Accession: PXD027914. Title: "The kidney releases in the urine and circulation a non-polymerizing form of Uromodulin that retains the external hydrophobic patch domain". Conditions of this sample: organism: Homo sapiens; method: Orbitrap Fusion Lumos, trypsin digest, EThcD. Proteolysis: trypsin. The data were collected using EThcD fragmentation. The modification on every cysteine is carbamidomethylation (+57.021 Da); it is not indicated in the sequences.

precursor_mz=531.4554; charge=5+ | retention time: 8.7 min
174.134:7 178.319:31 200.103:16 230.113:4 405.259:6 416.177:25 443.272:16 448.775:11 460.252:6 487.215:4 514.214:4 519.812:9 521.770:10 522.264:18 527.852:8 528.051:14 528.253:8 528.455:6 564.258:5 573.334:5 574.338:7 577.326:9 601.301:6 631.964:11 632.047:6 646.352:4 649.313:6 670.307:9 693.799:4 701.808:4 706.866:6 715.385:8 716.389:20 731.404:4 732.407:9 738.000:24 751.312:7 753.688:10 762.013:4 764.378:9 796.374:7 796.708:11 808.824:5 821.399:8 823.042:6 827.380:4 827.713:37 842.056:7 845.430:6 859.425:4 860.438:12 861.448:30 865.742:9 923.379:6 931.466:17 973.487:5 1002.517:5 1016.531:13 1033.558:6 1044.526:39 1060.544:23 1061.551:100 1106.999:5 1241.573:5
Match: RTPARPLSAADDGSDNDHDHIQHK (prob. 0.99)
PTMs: none
Precursor mass error: +0.6 ppm
Matched intensity: 36%
Cleavages seen: 15 of 23
Order not fixed by the main ion series: T2-A4, R5-L7, G13-S14, D17-H18, H20-I21
Peaks accounted for: 174.134 = c1, 230.113 = int(SAA), 405.259 = c7(2+), 443.272 = c4, 448.775 = c8(2+), 519.812 = c10(2+), 527.852 = parent-18(5+), 528.051 = parent-17(5+), 528.253 = parent-17(5+) iso1, 528.455 = parent-17(5+) iso2, 564.258 = z9(2+), 577.326 = c11(2+), 631.964 = c18(3+), 646.352 = z5, 670.307 = c19(3+), 693.799 = z12(2+), 701.808 = y12(2+), 706.866 = c14(2+), 738.000 = z20(3+), 751.312 = z13(2+), 753.688 = c21(3+), 764.378 = c15(2+), 796.374 = c22(3+), 796.708 = c22(3+) iso1, 808.824 = z14(2+), 821.399 = c16(2+), 827.713 = z23(3+), 842.056 = c23(3+), 923.379 = z17(2+)